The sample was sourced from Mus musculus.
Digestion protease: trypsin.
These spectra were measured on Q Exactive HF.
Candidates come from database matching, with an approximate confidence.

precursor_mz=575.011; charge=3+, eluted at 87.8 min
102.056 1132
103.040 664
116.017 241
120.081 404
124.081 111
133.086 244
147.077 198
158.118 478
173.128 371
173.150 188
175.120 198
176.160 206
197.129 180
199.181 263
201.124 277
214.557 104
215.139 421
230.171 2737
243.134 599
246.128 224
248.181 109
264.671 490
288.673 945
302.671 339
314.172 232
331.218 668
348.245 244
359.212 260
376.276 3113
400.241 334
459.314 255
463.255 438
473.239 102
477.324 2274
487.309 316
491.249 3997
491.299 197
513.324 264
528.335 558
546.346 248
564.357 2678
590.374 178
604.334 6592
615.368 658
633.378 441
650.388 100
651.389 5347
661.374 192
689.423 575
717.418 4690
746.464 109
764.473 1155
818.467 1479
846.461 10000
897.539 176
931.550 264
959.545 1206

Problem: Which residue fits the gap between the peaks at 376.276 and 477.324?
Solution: Gap 101.048: threonine (T), residue mass 101.048.

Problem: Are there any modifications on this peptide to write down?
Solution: Yes - a TMT 6/10/11-plex tag on the N-terminus, carbamidomethylation on C2 and a TMT 6/10/11-plex tag on K11.

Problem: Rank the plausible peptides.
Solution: [TMT6plex]-TC[Carbamidomethyl]ILEILSSTK[TMT6plex]
Chance of being right: 0.99
Alternatives: none in contention

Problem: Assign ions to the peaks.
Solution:
* 376.276 = y1
* 477.324 = y2
* 564.357 = y3
* 651.389 = y4
* 764.473 = y5
* 331.218 = b1
* 491.249 = b2
* 604.334 = b3
* 717.418 = b4
* 846.461 = b5
* 959.545 = b6
* 459.314 = y2-H2O
* 546.346 = y3-H2O
* 633.378 = y4-H2O
* 746.464 = y5-H2O
* 473.239 = b2-H2O
* 463.255 = a2
* 689.423 = a4
* 818.467 = a5
* 931.550 = a6
* 173.128 = internal LS-CO
* 201.124 = internal LS
* 215.139 = internal LE-CO
* 243.134 = internal LE
* 102.056 = imm(E)
* 230.171 = intact tag

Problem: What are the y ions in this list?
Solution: y1, y2, y3, y4 and y5.

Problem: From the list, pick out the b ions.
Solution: b1, b2, b3, b4, b5 and b6.

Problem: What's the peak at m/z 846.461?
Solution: m/z 846.461 = b5; the first 5 residues (TCILE), charge 1+.